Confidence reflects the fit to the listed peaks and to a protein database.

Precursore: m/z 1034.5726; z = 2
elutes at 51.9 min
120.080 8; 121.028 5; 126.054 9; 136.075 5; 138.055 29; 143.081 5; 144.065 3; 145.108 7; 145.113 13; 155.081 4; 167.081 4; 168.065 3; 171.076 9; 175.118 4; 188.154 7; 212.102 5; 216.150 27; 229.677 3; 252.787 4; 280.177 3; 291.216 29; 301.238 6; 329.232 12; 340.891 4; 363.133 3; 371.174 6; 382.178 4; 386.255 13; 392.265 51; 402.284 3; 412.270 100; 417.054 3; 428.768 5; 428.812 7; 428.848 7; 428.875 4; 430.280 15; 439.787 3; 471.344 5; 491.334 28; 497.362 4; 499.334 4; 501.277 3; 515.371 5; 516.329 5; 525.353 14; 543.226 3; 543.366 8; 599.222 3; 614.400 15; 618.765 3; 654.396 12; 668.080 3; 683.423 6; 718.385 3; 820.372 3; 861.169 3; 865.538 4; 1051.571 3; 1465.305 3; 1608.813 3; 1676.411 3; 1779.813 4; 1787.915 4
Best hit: [+144.1021]-AITIASQTNC[+57.0215]PLYVTK[+144.1021], confident, 99%
Chemical formula: C86[13C]6H154N22[15N]2O27S; Calculated mass: 2067.1278 Da; Matched intensity: 59%; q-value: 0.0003; Protein: Dihydropyrimidinase-related protein 3 (DPYSL3, Q14195); Taxon: Homo sapiens; Measured neutral mass: 2067.131 Da; Residues the ladder does not order: S6-L12
Peaks accounted for:
- 291.216: y1
- 392.265: y2
- 491.334: y3
- 654.396: y4
- 216.150: b1
- 329.232: b2
- 430.280: b3
- 543.366: b4
- 614.400: b5
- 412.270: b3-H2O
- 525.353: b4-H2O
- 683.423: b6-H2O
- 188.154: a1
- 301.238: a2
- 402.284: a3
- 515.371: a4
- 371.174: internal C[+57.0215]PL
- 136.075: immonium Y

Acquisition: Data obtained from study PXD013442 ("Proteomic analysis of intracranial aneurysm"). The sample derives from Homo sapiens. Pooled tissue disrupted in liquid nitrogen, lysed in 0.5% SDS/100 mM TEAB, BCA assay; serum pooled and depleted with MARS-14 column; iTRAQ labelling; LC-MS/MS on LTQ Orbitrap. Cleaved with trypsin. Precursors were fragmented using HCD; instrument: LTQ Orbitrap.